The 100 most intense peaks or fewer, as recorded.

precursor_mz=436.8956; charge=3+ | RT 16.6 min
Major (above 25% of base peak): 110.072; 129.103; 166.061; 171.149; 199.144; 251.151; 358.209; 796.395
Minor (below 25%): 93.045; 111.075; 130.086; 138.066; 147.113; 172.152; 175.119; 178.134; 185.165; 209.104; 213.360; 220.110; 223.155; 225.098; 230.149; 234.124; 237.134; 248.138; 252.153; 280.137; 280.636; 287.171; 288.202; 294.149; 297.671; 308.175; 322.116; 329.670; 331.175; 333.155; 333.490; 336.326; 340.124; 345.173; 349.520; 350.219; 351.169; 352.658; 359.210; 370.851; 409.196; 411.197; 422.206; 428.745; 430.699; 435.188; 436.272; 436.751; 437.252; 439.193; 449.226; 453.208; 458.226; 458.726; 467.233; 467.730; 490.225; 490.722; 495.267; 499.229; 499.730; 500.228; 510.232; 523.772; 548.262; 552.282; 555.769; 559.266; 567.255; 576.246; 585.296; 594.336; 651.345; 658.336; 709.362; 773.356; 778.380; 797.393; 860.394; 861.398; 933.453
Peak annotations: y1+ +K = 147.113 | y2+ +M(ox) = 294.149 | y3+ +G = 351.169 | y4+ +A = 422.206 | y5+ +H = 559.266 | y5++ = 280.137 | y6+ +V = 658.336 | y6++ = 329.670 | y7+ +D = 773.356 | y8+ +S = 860.394 | y8++ = 430.699 | y9++ +H = 499.229 | y9+++ = 333.155 | y10++ +L = 555.769 | y10+++ = 370.851 | b2+ +VV = 199.144 | b6+ = 651.345 | y1-H2O+ = 129.103 | y1-NH3+ = 130.086 | y2-CH4SO+ = 230.149 | y3-CH4SO+ = 287.171 | y4-CH4SO+ = 358.209 | y5-CH4SO+ = 495.267 | y5-CH4SO++ = 248.138 | y6-CH4SO+ = 594.336 | y6-CH4SO++ = 297.671 | y7-CH4SO+ = 709.362 | y8-CH4SO+ = 796.395 | y9-CH4SO+ = 933.453 | y9-CH4SO++ = 467.233 | y9-H2O++ = 490.225 | y10-CH4SO++ = 523.772 | a2+ = 171.149 | internal-HA = 209.104 | internal-LH-CO = 223.155 | internal-HS = 225.098 | internal-VH = 237.134 | internal-LH = 251.151 | internal-HSD-H2O = 322.116 | internal-HSD = 340.124 | internal-VLH = 350.219 | internal-VLHS = 437.252 | internal-HSDV = 439.193 | internal-LHSD = 453.208 | H immonium = 110.072 | H immonium 13C = 111.075 | a2+ 13C = 172.152 | internal-LH 13C = 252.153 | y5++ 13C = 280.636 | y9+++ 13C = 333.490 | y4-CH4SO+ 13C = 359.210 | y9-CH4SO++ 13C = 467.730 | y9-H2O++ 13C = 490.722 | y9++ 13C = 499.730 | y9++ 13C2 = 500.228 | y8-CH4SO+ 13C = 797.393 | y8+ 13C = 861.398
ID: VVLHSDVHAGM(ox)K
Match probability: 0.99
Runners-up: n/a
Formula: C56H93N17O17S
Error: -0.5 ppm
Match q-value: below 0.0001
From protein: Uncharacterized protein (DPMN_089093, A0A9D4KVR5)
Location: 123-134
Species: Dreissena polymorpha

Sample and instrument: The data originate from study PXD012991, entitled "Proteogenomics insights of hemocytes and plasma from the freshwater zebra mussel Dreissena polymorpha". Organism(s): Dreissena polymorpha. enzyme=trypsin. The instrument used was Q Exactive.